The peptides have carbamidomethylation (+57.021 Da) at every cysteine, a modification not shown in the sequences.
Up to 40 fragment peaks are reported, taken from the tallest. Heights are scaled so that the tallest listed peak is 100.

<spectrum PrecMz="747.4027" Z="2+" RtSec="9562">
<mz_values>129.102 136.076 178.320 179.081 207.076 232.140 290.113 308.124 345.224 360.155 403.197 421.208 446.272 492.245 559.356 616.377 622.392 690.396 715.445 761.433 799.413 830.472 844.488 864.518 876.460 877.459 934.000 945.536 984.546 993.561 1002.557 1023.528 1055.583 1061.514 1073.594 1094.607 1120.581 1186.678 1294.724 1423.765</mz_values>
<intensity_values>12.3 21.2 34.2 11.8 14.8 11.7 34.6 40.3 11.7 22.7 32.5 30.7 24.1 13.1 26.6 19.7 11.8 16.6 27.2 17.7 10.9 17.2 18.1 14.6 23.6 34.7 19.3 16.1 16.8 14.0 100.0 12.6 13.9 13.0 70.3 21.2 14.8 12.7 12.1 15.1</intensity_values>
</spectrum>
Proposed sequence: [+43.0058]-YTLAGTEVSALLGR, 85%
Molecular formula: C65H108N18O22
Calculated monoisotopic mass: 1492.7886 Da
Share of listed intensity explained: 57%
Cleavages seen: 10 of 13
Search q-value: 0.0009
Explained peaks: y2 at 232.140, y3 at 345.224, y6 at 616.377, y7 at 715.445, y8 at 844.488, y9 at 945.536, y10 at 1002.557, y11 at 1073.594, y12 at 1186.678, b1 at 207.076, b2 at 308.124, b3 at 421.208, b4 at 492.245, y10-18 at 984.546, y11-18 at 1055.583, b2-18 at 290.113, b3-18 at 403.197, a1 at 179.081, imm(Y) at 136.076

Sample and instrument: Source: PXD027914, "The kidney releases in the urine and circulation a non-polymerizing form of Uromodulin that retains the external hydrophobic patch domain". Sample conditions: organism: Homo sapiens; method: Orbitrap Fusion Lumos, trypsin digest, EThcD. The digesting enzyme was trypsin. The fragments were produced by HCD.